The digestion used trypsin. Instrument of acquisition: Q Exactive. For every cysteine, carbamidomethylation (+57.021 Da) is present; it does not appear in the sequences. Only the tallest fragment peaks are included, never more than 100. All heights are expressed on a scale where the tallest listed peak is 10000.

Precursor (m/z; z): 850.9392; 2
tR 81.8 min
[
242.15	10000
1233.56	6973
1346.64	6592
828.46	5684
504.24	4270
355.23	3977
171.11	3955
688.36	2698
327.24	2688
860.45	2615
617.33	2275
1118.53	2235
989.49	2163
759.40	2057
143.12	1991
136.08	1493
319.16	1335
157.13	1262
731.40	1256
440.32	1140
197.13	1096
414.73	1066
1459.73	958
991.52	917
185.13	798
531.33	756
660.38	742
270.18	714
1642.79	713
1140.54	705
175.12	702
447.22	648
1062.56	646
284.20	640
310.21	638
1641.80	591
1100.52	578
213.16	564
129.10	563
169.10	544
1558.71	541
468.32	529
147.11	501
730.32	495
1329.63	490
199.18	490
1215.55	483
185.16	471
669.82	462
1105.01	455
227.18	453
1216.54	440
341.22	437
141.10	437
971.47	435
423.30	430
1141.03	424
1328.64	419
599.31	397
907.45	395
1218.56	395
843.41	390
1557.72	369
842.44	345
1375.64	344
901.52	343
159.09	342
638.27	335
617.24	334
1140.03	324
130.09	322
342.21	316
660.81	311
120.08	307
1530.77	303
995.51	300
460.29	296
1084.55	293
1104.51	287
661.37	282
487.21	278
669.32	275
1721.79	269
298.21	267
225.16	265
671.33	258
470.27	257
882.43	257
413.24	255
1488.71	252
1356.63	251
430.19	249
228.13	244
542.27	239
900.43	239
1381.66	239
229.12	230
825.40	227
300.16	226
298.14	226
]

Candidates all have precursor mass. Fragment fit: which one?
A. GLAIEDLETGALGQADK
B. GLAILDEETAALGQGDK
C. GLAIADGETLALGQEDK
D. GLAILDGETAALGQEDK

Selected: B, GLAILDEETAALGQGDK. Count the b and y ions that match: 11 for A, 19 for B, 7 for C and 10 for D.

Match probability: 99%
Interpreted peaks: y1-H2O 129.10, y1-NH3 130.09, a2 143.12, y1 147.11, LA-CO internal 157.13, b2 171.11, LA internal 185.13, IL-CO internal 199.18, IL internal 227.18, LD internal 229.12, b3 242.15, LAI internal 298.21, y3 319.16, a4 327.24, ILD internal 342.21, b4 355.23, AILD internal 413.24, y4-NH3 430.19, a5 440.32, y4 447.22, b5 468.32, y5 504.24, y6-H2O 599.31, y6 617.33, y7-NH3 671.33, y7 688.36, y8 759.40, y9 860.45, y10-H2O 971.47, y10 989.49, b10-H2O 995.51, b11 1084.55, y11-H2O 1100.52, y11 1118.53, y12-H2O 1215.55, y12-NH3 1216.54, y12 1233.56, y13-H2O 1328.64, y13-H2O 13C 1329.63, y13 1346.64, y14 1459.73, y15 1530.77